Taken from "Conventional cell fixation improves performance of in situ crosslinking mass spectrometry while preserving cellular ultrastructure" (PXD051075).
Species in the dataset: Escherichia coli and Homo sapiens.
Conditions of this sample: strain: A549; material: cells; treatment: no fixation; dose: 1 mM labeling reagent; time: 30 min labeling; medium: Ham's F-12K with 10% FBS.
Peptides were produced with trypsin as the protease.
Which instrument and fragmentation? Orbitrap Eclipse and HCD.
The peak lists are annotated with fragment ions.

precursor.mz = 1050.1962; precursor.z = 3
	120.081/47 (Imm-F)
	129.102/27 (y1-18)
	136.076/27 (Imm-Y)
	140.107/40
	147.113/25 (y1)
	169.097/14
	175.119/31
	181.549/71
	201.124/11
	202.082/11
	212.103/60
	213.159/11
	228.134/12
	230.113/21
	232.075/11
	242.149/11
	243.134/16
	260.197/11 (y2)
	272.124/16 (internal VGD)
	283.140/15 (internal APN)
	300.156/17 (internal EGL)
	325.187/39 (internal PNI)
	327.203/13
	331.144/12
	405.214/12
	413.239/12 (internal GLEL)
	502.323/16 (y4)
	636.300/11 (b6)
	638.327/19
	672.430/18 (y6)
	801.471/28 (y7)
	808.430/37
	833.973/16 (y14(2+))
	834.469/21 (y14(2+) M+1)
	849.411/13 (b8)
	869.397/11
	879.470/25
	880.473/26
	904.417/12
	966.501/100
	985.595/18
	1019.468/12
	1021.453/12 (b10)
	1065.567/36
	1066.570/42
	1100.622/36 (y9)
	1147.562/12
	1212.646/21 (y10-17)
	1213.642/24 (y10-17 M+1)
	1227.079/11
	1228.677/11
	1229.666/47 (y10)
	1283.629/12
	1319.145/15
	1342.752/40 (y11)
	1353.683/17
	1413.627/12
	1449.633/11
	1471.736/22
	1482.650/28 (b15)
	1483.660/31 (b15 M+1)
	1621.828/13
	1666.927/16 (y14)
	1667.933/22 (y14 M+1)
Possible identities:
#1 YGKDATNVGDEGGFAPNILENK[Carbamidomethyl]EGLELLK [0.40]